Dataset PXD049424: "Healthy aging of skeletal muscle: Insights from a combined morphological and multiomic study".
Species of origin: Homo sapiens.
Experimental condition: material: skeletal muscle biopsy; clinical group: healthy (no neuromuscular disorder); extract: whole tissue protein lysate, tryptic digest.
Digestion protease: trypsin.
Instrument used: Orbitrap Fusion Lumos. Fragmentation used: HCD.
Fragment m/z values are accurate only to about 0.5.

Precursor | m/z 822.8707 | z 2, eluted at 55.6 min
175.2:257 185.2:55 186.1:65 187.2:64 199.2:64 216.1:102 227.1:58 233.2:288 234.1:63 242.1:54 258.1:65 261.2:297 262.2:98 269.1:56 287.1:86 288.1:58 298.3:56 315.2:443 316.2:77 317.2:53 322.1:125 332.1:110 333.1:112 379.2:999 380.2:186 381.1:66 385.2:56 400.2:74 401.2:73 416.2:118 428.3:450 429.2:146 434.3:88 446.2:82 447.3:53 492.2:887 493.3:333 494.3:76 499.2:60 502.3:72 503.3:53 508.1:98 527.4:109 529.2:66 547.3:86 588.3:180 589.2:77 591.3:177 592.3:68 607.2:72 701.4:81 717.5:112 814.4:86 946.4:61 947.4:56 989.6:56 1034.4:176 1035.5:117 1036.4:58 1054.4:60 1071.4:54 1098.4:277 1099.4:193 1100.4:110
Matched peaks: y1 175.2; y2 322.1; y3 379.2; y4 492.2; y5 591.3; y7^2 400.2; y10 1098.4; b2 261.2; b3 332.1; b4 446.2; b5 547.3; b10 1054.4; b4-H2O 428.3; b5-H2O 529.2; a2 233.2; y3 iso1 380.2; y4 iso1 493.3; y5 iso1 592.3; y10 iso1 1099.4
First choice: IFANTPDSGC[Trioxidation]VLGM[Oxidation]R
Match probability: 0.85
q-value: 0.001; Protein: ATP-dependent 6-phosphofructokinase, muscle type (PFKM, P08237); Taxon: Homo sapiens; Neutral mass: 1643.727 Da